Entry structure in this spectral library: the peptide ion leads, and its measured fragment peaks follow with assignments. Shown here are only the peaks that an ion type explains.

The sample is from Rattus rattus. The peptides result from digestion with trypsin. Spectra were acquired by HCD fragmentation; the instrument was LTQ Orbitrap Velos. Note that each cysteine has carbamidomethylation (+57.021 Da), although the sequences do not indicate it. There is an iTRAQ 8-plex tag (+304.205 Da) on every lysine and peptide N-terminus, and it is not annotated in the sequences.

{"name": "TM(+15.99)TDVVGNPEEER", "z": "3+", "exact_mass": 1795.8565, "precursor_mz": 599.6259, "msms": [[830.364,999,"y7"],[769.367,981,"b4"],[705.369,942,"b4-CH4SO"],[175.119,773,"y1"],[659.299,757,"y5"],[304.161,567,"y2"],[406.257,491,"b1"],[227.103,369,"int PE"],[929.432,321,"y8"],[433.204,309,"y3"],[553.292,299,"b2"],[356.145,277,"int PEE"],[562.246,255,"y4"],[199.108,231,"int PE-CO"],[217.082,211,"int TD"],[642.273,210,"y5-NH3"],[330.153,203,"y5++"],[868.438,195,"b5"],[158.092,186,"y1-NH3"],[489.296,170,"b2-CH4SO"],[773.341,166,"y6"],[249.090,139,"int M(+15.99)T"],[804.437,134,"b5-CH4SO"],[157.098,127,"int VG"],[544.235,127,"y4-H2O"],[305.210,124,"intact tag"],[102.055,120,"immonium E"],[269.125,116,"int GNP"],[485.188,112,"int PEEE"],[231.080,107,"int M(+15.99)T-H2O"],[415.194,104,"y3-H2O"],[398.166,102,"int GNPE"],[199.071,97,"int TD-H2O"],[751.355,94,"b4-H2O"],[756.315,93,"y6-NH3"],[241.082,89,"int EE-H2O"],[813.339,87,"y7-NH3"],[259.092,86,"int EE"]]}
Assignment confidence: 0.99

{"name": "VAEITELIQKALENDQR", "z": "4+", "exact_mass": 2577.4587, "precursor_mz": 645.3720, "msms": [[604.357,999,"b3"],[303.178,776,"y2"],[404.279,476,"b1"],[947.531,400,"b6"],[845.411,366,"y7"],[475.315,356,"b2"],[717.441,247,"b4"],[661.290,232,"y5"],[774.375,190,"y6"],[694.876,171,"y9-NH3++"],[639.359,170,"y8++"],[759.931,168,"y10++"],[800.480,160,"b5-H2O"],[102.055,146,"immonium E"],[532.247,140,"y4"],[305.209,133,"intact tag"],[231.098,122,"int TE"],[1060.622,121,"b7"],[703.385,109,"y9++"],[175.119,108,"y1"],[929.527,101,"b6-H2O"],[818.491,89,"b5"],[931.516,82,"y13++"],[816.470,79,"y11++"],[197.129,77,"int IT-H2O"],[286.151,77,"y2-NH3"],[215.139,72,"int IT"],[576.364,69,"a3"],[344.183,64,"int EIT"],[326.173,58,"int EIT-H2O"],[880.993,55,"y12++"],[561.363,54,"int QK"],[201.087,52,"int AE"],[213.087,48,"int TE-H2O"],[694.381,47,"y9-H2O++"],[376.281,41,"a1"],[242.149,40,"int IQ"],[101.071,40,"immonium Q"],[243.133,38,"int EI"],[919.540,34,"a6"]]}
Assignment confidence: 0.99

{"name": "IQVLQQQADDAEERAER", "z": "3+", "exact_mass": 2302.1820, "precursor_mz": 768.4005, "msms": [[175.119,999,"y1"],[546.353,818,"b2"],[418.293,677,"b1"],[645.421,515,"b3"],[430.715,464,"y7++"],[375.199,325,"y3"],[305.210,315,"intact tag"],[101.071,303,"immonium Q"],[330.674,298,"y5++"],[488.227,298,"y8++"],[341.218,249,"int QVL"],[158.092,188,"y1-NH3"],[758.503,180,"b4"],[643.317,168,"y5-NH3"],[843.396,157,"y7-NH3"],[860.424,153,"y7"],[266.153,148,"y4++"],[112.087,148,"immonium R-NH3"],[958.423,144,"y8-NH3"],[390.298,122,"a1"],[514.272,121,"y4-NH3"]]}
Assignment confidence: 0.99